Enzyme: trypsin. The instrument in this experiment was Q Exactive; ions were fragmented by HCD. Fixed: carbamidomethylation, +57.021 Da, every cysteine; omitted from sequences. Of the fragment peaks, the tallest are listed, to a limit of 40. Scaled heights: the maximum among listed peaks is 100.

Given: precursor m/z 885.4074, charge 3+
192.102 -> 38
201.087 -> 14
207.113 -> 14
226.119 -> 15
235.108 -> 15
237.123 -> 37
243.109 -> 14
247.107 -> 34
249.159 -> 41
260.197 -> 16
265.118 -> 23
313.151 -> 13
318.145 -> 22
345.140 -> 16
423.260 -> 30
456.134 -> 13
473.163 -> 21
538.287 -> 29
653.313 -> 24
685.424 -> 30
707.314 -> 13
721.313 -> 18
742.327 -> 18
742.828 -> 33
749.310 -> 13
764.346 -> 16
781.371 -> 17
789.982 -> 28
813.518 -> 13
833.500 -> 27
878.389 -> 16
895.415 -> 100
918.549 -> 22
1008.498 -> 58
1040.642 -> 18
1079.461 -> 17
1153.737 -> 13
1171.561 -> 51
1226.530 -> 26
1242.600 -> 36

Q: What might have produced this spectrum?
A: YTAEQQKDDFWAYINQDDYLK - 99%

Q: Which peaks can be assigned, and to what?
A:
260.197 → y2
423.260 → y3
538.287 → y4
653.313 → y5
781.371 → y6
895.415 → y7
1008.498 → y8
1171.561 → y9
1242.600 → y10
265.118 → b2
721.313 → b6
1079.461 → b9
1226.530 → b10
742.327 → b12++
764.346 → y6-NH3
878.389 → y7-NH3
247.107 → b2-H2O
318.145 → b3-H2O
237.123 → a2
201.087 → int(AE)
207.113 → int(AY-CO)
235.108 → int(AY)
243.109 → int(NQ)
473.163 → int(NQDD)
742.828 → b12++ iso1